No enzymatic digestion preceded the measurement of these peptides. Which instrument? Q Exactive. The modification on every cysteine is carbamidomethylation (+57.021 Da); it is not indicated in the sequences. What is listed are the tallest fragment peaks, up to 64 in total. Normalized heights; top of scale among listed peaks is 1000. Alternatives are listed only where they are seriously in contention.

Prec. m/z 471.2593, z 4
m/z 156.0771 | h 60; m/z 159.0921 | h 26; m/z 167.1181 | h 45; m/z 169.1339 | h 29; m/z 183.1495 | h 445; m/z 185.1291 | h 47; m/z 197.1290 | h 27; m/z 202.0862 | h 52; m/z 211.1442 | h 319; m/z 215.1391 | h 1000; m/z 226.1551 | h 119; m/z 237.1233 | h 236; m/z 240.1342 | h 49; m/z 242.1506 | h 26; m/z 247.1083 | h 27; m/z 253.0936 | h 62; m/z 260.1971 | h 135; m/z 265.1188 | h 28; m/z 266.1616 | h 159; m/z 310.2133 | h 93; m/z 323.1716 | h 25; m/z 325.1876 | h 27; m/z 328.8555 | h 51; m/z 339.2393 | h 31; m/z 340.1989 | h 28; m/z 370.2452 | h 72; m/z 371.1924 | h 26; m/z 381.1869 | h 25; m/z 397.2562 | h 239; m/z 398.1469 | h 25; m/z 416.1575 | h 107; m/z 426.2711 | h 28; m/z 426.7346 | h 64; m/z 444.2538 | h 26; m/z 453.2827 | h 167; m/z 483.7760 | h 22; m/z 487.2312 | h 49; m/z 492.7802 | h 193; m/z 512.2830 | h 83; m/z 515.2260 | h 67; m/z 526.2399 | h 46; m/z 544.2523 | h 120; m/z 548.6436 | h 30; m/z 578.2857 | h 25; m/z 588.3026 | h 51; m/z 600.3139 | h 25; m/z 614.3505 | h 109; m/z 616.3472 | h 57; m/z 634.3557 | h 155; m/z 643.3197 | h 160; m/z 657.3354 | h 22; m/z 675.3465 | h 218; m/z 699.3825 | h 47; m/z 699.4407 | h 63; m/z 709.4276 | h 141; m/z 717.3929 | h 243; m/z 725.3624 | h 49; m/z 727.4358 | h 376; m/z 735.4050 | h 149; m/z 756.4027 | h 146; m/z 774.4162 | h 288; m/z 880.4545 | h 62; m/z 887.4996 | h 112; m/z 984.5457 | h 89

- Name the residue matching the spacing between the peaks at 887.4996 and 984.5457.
  The gap is 97.0461, which matches proline (P), residue mass 97.0528.

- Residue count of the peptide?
  Residues: 15.

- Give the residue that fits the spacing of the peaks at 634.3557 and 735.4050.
  The step is 101.0493; threonine (T) has residue mass 101.0477 and matches it.

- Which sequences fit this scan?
  1) KQLTYTYPLVYDHKL: 99%

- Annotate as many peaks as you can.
  260.20 = y2 +KL; 397.26 = y3 +H; 512.28 = y4 +D; 675.35 = y5 +Y; 774.42 = y6 +V; 887.50 = y7 +L; 444.25 = y7(2+); 984.55 = y8 +P; 492.78 = y8(2+); 328.86 = y8(3+); 370.25 = b3 +KQL; 634.36 = b5 +TY; 735.41 = b6 +T; 657.34 = y5-H2O; 756.40 = y6-H2O; 483.78 = y8-H2O(2+); 240.13 = b2-NH3; 453.28 = b4-H2O; 616.35 = b5-H2O; 717.39 = b6-H2O; 880.45 = b7-H2O; 310.21 = int(PLV); 381.19 = int(DHK); 416.16 = int(YDH); 515.23 = int(VYDH); 544.25 = int(YDHK); 588.30 = int(PLVYD); 725.36 = int(PLVYDH)